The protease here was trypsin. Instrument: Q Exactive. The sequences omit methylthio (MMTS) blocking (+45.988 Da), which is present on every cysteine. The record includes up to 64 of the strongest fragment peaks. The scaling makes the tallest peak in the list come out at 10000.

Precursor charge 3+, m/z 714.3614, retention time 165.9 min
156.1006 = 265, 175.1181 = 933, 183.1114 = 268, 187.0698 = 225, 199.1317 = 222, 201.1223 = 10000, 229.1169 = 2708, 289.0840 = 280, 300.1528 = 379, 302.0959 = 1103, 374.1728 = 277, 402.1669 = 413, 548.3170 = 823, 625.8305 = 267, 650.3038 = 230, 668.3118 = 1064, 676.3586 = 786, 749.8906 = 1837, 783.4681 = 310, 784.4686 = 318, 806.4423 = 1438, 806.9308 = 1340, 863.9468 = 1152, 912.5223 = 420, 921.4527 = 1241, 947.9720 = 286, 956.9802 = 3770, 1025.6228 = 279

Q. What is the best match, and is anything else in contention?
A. DIADDLFTMLNSTRPYIR
Match probability: 0.99
Alternatives: none

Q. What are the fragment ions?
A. 175.1181: y1+; 187.0698: internal-AD; 201.1223: a2+; 229.1169: b2+; 300.1528: b3+; 302.0959: internal-ADD; 548.3170: y4+; 625.8305: y10++; 676.3586: y11++; 749.8906: y12++; 863.9468: y14++; 921.4527: y15++; 947.9720: y16-H2O++; 956.9802: y16++